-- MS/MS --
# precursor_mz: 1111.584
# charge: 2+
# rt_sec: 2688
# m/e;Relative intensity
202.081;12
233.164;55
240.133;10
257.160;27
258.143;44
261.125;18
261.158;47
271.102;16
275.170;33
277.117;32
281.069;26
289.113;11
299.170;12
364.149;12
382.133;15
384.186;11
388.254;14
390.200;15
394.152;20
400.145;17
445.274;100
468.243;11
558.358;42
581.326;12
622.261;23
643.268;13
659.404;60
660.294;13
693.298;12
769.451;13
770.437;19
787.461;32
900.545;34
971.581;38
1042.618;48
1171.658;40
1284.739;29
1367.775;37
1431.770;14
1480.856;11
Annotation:
ion	m/z
y2	275.17
y3	388.25
y4	445.27
y5	558.36
y6	659.40
y7	787.46
y8	900.55
y9	971.58
y10	1042.62
y11	1171.66
y12	1284.74
y13	1431.77
b2	261.16
b3	390.20
y2-18	257.16
y2-17	258.14
y7-18	769.45
y7-17	770.44
y13-64	1367.78
y14-64	1480.86
b6-18	660.29
a2	233.16
int(SN)	202.08
int(IM(ox))	261.13
int(SNS-18)	271.10
int(FE)	277.12
int(SNS)	289.11
int(GIQ)	299.17
int(FES)	364.15
Peptide: IFESNSIM(ox)LEAALQTIGIQK
Estimated confidence: 99%
Competing matches: none in contention
Mods: oxidation on M8 | Calculated mass: 2221.1664 Da | Intensity explained: 84% | Backbone bonds with an ion: 14 of 19 | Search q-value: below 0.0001 | From protein: Molybdopterin molybdenumtransferase (Fjoh_4644, A5FAX6) | Location: 191-210 | Protein's organism: Flavobacterium johnsoniae | Neutral mass: 2221.153 Da | Order taken from the database: I1-F2, S4-I7, Q19-K20

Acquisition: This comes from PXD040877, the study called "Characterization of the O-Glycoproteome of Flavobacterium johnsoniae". The sample was sourced from Flavobacterium johnsoniae UW101. The sample: strain: UW101; material: soluble fraction; extract: SDS-PAGE gel bands, trypsin digest. Enzymatic digestion was performed using trypsin. The data come from Orbitrap Fusion Lumos.